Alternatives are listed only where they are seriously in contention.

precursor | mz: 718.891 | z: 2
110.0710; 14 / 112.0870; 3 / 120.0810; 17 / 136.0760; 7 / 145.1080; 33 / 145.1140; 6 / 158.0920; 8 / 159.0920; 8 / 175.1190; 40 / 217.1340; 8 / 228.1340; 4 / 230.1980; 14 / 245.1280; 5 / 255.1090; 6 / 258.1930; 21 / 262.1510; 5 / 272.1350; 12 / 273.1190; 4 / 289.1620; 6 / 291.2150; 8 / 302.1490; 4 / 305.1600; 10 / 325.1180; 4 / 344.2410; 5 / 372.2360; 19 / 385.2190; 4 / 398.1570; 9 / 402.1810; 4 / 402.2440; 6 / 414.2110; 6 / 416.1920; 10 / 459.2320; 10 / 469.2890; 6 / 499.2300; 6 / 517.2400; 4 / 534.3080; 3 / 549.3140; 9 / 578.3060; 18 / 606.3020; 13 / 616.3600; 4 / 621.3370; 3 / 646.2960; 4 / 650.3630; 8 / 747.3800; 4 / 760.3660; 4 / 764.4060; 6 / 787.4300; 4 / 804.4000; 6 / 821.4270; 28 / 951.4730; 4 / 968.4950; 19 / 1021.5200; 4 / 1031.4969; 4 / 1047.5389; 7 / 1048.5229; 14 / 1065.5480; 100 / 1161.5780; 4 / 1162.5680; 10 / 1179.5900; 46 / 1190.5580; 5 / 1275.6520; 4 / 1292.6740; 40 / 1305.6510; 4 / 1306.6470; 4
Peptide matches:
1. [iTRAQ4plex]-LNPFGNTFLNR, 0.99
Mods: an iTRAQ 4-plex tag on the N-terminus | Elemental formula: C63[13C]3H101N18[15N]O17 | Theoretical neutral mass: 1435.7694 Da | Bond coverage: 10 of 10 | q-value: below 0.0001 | Protein match: EH domain-containing protein 2 (Ehd2, Q8BH64) | Protein's organism: Mus musculus | Measured neutral mass: 1435.767 Da
Assignments:
- 112.0870: imm(R-NH3)
- 120.0810: imm(F)
- 145.1080: tag ion
- 158.0920: y1-NH3+
- 175.1190: y1+
- 217.1340: internal PF-CO
- 228.1340: internal LN
- 230.1980: a1+
- 245.1280: internal PF
- 255.1090: internal GNT-H2O
- 258.1930: b1+
- 272.1350: y2-NH3+
- 273.1190: internal GNT
- 289.1620: y2+
- 302.1490: internal PFG
- 344.2410: a2+
- 372.2360: b2+
- 385.2190: y3-NH3+
- 402.2440: y3+
- 416.1920: internal NPFG
- 469.2890: b3+
- 517.2400: internal PFGNT
- 549.3140: y4+
- 616.3600: b4+
- 650.3630: y5+
- 747.3800: y6-NH3+
- 764.4060: y6+
- 804.4000: y7-NH3+
- 821.4270: y7+
- 951.4730: y8-NH3+
- 968.4950: y8+
- 1047.5389: y9-H2O+
- 1048.5229: y9-NH3+
- 1065.5480: y9+
- 1161.5780: y10-H2O+
- 1162.5680: y10-NH3+
- 1179.5900: y10+

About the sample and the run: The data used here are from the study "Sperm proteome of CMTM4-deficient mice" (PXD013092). Species sampled: Mus musculus. Sample details: material: sperm; itraq mix: Cmtm4 knockout and wild type. The digesting enzyme was trypsin. Mass spectrometer used: Q Exactive.